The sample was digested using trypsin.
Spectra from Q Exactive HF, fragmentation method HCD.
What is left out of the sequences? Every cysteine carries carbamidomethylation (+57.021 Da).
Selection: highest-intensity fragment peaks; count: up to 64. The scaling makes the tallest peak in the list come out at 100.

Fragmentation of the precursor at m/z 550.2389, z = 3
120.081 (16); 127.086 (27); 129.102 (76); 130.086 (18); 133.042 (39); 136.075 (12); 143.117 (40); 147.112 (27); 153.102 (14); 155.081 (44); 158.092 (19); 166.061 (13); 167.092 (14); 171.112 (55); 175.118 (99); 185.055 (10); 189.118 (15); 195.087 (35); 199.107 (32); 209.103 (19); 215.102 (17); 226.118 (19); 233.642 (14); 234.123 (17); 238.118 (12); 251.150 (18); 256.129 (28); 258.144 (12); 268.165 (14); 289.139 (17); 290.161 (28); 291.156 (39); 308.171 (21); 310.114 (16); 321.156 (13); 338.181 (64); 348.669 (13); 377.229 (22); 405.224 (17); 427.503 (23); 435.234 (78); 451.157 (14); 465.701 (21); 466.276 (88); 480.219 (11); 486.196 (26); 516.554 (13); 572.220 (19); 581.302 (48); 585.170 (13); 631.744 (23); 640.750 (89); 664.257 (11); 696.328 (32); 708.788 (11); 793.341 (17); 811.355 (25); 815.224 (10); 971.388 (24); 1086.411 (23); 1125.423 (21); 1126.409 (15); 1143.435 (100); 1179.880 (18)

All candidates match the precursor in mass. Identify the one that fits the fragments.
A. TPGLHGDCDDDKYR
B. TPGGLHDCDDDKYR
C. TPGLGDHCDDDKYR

Answer: A, TPGLHGDCDDDKYR. b and y ions matched: 17 for A, 14 for B and 14 for C.

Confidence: 0.99
Fragment assignments:
internal PG-CO: 127.086
immonium C(cam): 133.042
immonium Y: 136.075
internal PG: 155.081
y1-NH3: 158.092
internal HG-CO: 167.092
a2: 171.112
y1: 175.118
internal HG: 195.087
b2: 199.107
y3(2+): 233.642
b3-H2O: 238.118
internal LH: 251.150
b3: 256.129
internal PGL: 268.165
y4(2+): 291.156
internal GLH: 308.171
internal HGD: 310.114
y2-NH3: 321.156
y2: 338.181
y5(2+): 348.669
internal PGLH: 405.224
y3: 466.276
y7(2+): 486.196
y13(3+): 516.554
y9(2+): 572.220
y4: 581.302
y10-H2O(2+): 631.744
y10(2+): 640.750
y5: 696.328
y6-H2O: 793.341
y6: 811.355
y7: 971.388
y8: 1086.411
y9-H2O: 1125.423
y9-NH3: 1126.409
y9: 1143.435